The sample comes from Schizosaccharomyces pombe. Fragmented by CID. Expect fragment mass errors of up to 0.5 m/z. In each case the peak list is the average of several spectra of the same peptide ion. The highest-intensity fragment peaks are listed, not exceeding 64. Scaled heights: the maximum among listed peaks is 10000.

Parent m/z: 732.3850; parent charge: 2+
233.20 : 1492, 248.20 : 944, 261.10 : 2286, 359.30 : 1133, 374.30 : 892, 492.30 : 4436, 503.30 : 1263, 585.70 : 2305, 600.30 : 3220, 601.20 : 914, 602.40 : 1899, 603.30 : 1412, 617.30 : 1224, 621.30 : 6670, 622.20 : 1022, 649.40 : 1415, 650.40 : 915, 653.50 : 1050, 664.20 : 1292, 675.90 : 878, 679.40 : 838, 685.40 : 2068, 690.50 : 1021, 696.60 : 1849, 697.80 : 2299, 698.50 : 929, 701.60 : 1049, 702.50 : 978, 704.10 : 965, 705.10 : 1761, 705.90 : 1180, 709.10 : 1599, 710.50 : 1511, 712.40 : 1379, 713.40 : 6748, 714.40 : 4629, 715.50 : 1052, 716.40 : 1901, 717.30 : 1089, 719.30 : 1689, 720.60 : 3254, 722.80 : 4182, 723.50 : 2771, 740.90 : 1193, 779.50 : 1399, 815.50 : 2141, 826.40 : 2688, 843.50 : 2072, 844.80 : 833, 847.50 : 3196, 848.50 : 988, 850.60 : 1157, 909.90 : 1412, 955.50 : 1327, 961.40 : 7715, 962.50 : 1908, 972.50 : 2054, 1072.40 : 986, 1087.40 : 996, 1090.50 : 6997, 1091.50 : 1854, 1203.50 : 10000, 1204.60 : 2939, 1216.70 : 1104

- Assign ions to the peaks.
  m/z 248.20: y2
m/z 492.30: y4
m/z 621.30: y5
m/z 847.50: y7
m/z 961.40: y8
m/z 1090.50: y9
m/z 1203.50: y10
m/z 602.40: y10^2+
m/z 675.90: y11^2+
m/z 261.10: b2
m/z 374.30: b3
m/z 503.30: b4
m/z 617.30: b5
m/z 843.50: b7
m/z 972.50: b8
m/z 1087.40: b9
m/z 1216.70: b10
m/z 600.30: b5-17
m/z 712.40: b6-18
m/z 713.40: b6-17
m/z 826.40: b7-17
m/z 955.50: b8-17
m/z 233.20: a2
m/z 723.50: parent-18^2+
m/z 601.20: b5-17 iso1
m/z 622.20: y5 iso1
m/z 848.50: y7 iso1
m/z 962.50: y8 iso1
m/z 1091.50: y9 iso1
m/z 1204.60: y10 iso1

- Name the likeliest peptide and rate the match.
  LFIENIIEDETK
Match confidence: very strong, 99%

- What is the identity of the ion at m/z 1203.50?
  That's y10 at m/z 1203.50, in other words the last 10 residues (IENIIEDETK), charge 1+.

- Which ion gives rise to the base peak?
  The peak at m/z 1203.50 is the ion y10, which here means the last 10 residues (IENIIEDETK), charge 1+.

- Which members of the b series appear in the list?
  b2, b3, b4, b5, b7, b8, b9 and b10.